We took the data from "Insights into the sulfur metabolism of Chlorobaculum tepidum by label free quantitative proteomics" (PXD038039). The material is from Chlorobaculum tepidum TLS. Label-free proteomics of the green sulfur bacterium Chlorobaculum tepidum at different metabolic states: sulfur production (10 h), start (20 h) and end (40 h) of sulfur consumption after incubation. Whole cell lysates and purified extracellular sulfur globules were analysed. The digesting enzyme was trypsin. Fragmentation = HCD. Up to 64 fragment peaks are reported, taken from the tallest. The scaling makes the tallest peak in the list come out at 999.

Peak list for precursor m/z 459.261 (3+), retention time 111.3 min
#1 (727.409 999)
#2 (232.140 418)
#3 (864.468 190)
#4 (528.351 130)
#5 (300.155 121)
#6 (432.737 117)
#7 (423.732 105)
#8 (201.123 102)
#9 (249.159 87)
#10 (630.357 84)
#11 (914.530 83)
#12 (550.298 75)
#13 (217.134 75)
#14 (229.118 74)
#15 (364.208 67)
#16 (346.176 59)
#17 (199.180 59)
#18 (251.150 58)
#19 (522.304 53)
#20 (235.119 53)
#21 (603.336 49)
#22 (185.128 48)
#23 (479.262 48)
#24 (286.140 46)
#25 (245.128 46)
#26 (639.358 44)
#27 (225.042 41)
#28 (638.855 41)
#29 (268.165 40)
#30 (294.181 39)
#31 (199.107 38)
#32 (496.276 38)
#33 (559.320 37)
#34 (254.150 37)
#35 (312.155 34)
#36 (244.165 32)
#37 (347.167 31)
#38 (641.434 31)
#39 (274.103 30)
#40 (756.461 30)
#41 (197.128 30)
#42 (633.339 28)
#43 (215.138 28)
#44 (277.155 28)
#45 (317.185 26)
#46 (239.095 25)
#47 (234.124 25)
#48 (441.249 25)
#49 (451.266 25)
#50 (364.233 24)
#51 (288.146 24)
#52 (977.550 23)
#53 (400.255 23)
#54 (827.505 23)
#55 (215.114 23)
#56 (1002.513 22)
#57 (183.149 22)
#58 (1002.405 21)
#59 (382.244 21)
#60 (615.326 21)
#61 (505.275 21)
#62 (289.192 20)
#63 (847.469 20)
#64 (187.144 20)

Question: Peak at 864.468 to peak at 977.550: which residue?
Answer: The gap equals 113.082 and corresponds to leucine or isoleucine (L/I), which has a residue mass of 113.084.

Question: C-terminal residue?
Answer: Arginine, written R.

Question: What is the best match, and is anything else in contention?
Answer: VADLIHPAVLDGR
Probability: 0.99
Alternatives: nothing close

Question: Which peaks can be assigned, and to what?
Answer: 201.12 int(DL-CO), 215.11 y2-NH3, 229.12 int(DL), 232.14 y2, 235.12 int(HP), 251.15 int(IH), 268.17 int(PAV), 286.14 b3, 300.16 int(ADL), 347.17 y3, 364.21 y7 2+, 364.23 int(LIH), 423.73 y8-H2O 2+, 432.74 y8 2+, 479.26 int(DLIH), 496.28 int(PAVLD), 559.32 y5, 603.34 y11 2+, 630.36 y6, 638.86 y12 2+, 639.36 y12 2+ isotope, 727.41 y7, 864.47 y8, 977.55 y9
Probable second peptide in the scan: AIYLSADIPGVKK, charge 3, m/z 458.94; its peaks: 185.13 b2, 528.35 y5, 641.43 y6, 756.46 y7, 914.53 y9